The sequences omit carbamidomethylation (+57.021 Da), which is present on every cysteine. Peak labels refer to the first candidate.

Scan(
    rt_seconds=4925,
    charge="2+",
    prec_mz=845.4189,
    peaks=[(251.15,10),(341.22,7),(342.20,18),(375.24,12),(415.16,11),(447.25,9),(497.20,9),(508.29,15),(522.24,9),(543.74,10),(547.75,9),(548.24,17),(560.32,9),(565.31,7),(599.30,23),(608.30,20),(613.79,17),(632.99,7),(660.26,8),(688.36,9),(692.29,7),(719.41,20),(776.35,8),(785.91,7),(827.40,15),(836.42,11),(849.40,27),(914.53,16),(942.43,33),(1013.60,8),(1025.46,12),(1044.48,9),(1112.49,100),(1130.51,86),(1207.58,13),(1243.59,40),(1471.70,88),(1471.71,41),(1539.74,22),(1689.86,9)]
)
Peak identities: y4 = 447.25, y5 = 560.32, b2 = 251.15, b5 = 508.29, b8 = 827.40, b9 = 942.43, b10^2 = 522.24, b11 = 1130.51, b12 = 1243.59, b14 = 1471.71, b10-H2O = 1025.46, b11-H2O = 1112.49, p-H2O^2 = 836.42, int IID = 342.20
Rank 1: LHSGIDFGDTSIIDLS, probability 99%
Mods: none; Matched intensity: 50%; Protein match: Isoaspartyl peptidase/L-asparaginase (ASRGL1, Q32LE5); Species: Bos taurus; Neutral mass: 1688.823 Da; Residues whose order the peaks leave open: L1-H2, S3-I5, D6-G8, I13-D14, L15-S16

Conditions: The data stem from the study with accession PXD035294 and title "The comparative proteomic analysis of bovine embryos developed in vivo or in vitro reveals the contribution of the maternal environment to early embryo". The analysed material came from Bos taurus. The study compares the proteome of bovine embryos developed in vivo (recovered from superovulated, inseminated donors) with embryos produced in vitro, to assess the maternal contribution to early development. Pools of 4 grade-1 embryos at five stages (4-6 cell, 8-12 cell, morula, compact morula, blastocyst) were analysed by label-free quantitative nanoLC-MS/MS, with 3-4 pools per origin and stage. Recorded for this sample: material: pool of 4 embryos; time: 4-6 cell stage. The proteins had been digested by trypsin. The experiment used timsTOF as its mass spectrometer.